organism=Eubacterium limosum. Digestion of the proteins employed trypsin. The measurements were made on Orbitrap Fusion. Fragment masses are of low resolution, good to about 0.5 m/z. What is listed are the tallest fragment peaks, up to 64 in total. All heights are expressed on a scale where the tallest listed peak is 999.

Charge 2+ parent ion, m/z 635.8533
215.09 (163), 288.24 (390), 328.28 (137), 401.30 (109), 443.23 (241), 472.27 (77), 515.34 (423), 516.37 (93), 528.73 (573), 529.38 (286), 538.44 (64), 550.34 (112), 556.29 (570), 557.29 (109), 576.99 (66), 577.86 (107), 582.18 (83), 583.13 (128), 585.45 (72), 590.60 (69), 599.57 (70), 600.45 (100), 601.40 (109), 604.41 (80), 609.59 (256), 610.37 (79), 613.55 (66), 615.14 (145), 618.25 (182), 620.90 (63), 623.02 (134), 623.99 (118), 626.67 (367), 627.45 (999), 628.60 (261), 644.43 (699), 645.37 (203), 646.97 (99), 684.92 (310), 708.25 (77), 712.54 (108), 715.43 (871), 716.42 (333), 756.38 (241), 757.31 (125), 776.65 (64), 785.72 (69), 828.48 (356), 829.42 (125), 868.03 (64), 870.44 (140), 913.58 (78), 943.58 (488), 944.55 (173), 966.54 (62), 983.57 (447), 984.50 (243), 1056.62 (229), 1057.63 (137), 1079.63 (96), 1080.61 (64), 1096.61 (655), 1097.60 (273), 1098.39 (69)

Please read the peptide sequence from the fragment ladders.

Precursor m/z = 635.8533, charge = 2+, neutral mass = 1269.692 Da.

From the C-terminus, the y series, with water plus one proton (19.018) as its origin:
y2 288.24: +269.22 = possibly L/I + R (order not shown)
y3 401.30: +113.06 = L/I
y4 515.34: +114.04 = N
y5 644.43: +129.09 = E
y6 715.43: +71.00 = A
y7 828.48: +113.05 = L/I
y8 943.58: +115.10 = D
y9 1056.62: +113.04 = L/I
The last y ion falls 214.08 short of MH+, which corresponds to possibly D + V, or L/I + T (order not shown)

b series, N-terminal end first, starting from the mass of a proton (1.007):
b2 215.09: +214.08 = possibly D + V, or L/I + T (order not shown)
b3 328.28: +113.19 = L/I
b4 443.23: +114.95 = D
b5 556.29: +113.06 = L/I
b7 756.38: +200.09 = possibly A + E, or L/I + S, or T + V (order not shown)
b8 870.44: +114.06 = N
b9 983.57: +113.13 = L/I
b10 1096.61: +113.04 = L/I
The whole peptide (MH+ - H2O) lies 156.08 above the last b ion, matching R

Combined: <gap 214.08>LDLAENLLR. These steps give only the mass of each gap. Leu and Ile weigh the same, so both are written L.

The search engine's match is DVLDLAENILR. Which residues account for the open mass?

Gap 214.08 -> DV (214.095)
The peptide's calculated mass is 1269.693 Da.

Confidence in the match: almost certain
Fragment matches: 215.09 [b2], 288.24 [y2], 328.28 [b3], 401.30 [y3], 443.23 [b4], 472.27 [y8(2+)], 515.34 [y4], 516.37 [y4 13C], 528.73 [y9(2+)], 538.44 [b5-H2O], 556.29 [b5], 557.29 [b5 13C], 626.67 [precursor-H2O(2+)], 644.43 [y5], 645.37 [y5 13C], 715.43 [y6], 716.42 [y6 13C], 756.38 [b7], 757.31 [b7 13C], 828.48 [y7], 829.42 [y7 13C], 870.44 [b8], 943.58 [y8], 944.55 [y8 13C], 966.54 [b9-NH3], 983.57 [b9], 984.50 [b9 13C], 1056.62 [y9], 1057.63 [y9 13C], 1079.63 [b10-NH3], 1080.61 [b10-NH3 13C], 1096.61 [b10], 1097.60 [b10 13C]